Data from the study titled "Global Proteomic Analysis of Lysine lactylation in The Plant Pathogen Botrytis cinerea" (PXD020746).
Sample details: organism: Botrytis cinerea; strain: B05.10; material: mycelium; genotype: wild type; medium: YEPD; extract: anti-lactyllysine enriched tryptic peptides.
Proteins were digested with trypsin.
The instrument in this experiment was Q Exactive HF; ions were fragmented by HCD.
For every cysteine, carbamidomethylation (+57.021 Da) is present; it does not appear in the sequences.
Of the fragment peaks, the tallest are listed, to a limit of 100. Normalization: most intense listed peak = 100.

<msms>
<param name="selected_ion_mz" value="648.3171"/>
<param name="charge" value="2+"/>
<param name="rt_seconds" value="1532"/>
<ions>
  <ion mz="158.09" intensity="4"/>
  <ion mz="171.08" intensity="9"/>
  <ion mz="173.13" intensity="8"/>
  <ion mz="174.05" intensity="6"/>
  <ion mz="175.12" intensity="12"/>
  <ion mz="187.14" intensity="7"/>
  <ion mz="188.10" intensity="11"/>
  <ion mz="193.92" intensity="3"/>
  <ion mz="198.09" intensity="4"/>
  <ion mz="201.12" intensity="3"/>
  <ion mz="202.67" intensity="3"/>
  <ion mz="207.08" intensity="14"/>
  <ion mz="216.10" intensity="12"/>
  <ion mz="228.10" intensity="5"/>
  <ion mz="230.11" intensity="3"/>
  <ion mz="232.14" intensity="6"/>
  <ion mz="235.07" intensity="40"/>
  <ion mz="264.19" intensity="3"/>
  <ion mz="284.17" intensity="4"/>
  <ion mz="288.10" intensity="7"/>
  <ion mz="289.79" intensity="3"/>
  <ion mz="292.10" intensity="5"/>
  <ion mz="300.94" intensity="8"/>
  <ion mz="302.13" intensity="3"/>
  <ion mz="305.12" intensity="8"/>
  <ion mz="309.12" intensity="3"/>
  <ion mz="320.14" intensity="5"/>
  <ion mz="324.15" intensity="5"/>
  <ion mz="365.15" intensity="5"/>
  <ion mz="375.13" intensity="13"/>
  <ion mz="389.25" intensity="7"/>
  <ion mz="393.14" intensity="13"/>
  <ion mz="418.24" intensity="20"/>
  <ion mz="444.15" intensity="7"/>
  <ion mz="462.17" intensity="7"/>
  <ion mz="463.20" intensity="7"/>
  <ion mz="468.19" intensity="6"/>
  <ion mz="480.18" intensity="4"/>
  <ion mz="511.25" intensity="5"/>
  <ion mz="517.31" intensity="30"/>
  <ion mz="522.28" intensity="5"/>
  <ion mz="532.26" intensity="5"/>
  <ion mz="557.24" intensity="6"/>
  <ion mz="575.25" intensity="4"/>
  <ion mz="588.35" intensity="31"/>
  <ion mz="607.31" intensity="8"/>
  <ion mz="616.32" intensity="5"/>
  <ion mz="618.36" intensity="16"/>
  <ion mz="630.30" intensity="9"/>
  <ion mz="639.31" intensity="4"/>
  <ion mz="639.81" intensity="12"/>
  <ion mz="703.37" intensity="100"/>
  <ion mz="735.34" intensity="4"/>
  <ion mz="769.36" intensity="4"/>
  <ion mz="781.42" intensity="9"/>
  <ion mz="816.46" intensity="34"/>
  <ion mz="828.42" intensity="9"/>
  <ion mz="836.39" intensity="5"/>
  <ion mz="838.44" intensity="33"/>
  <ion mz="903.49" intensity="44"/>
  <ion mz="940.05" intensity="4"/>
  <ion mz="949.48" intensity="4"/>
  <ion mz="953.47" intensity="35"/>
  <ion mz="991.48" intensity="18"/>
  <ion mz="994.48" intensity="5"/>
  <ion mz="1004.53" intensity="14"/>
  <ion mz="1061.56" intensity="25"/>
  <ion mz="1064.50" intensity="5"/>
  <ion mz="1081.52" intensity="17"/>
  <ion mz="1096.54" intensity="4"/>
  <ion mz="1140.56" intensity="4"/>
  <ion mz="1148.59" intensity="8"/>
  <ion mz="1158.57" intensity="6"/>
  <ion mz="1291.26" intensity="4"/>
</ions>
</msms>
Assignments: 175.12 -> y1 +R, 389.25 -> y2 +K[hydroxyisobutyryl], 517.31 -> y3 +Q, 588.35 -> y4 +A, 703.37 -> y5 +D, 816.46 -> y6 +L, 903.49 -> y7 +S, 1004.53 -> y8 +T, 1061.56 -> y9 +G, 1148.59 -> y10 +S, 235.07 -> b2 +M[Oxidation]S, 292.10 -> b3 +G, 393.14 -> b4 +T, 480.18 -> b5 +S, 158.09 -> y1-NH3, 522.28 -> y9-H2O^2+, 171.08 -> b2-CH4SO, 228.10 -> b3-CH4SO, 375.13 -> b4-H2O, 462.17 -> b5-H2O, 575.25 -> b6-H2O, 207.08 -> a2, 365.15 -> a4, 616.32 -> prec-CH4SO^2+, 639.31 -> prec-H2O^2+, 173.13 -> internal-SL-CO, 201.12 -> internal-SL
Peptide call: M[Oxidation]SGTSLDAQK[hydroxyisobutyryl]R (confidence 90%)
Modifications: oxidation on M1 and hydroxyisobutyrylation on K10; Formula: C51H90N16O21S; Calculated monoisotopic mass: 1294.6187 Da; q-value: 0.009; Order not fixed by the main ion series: none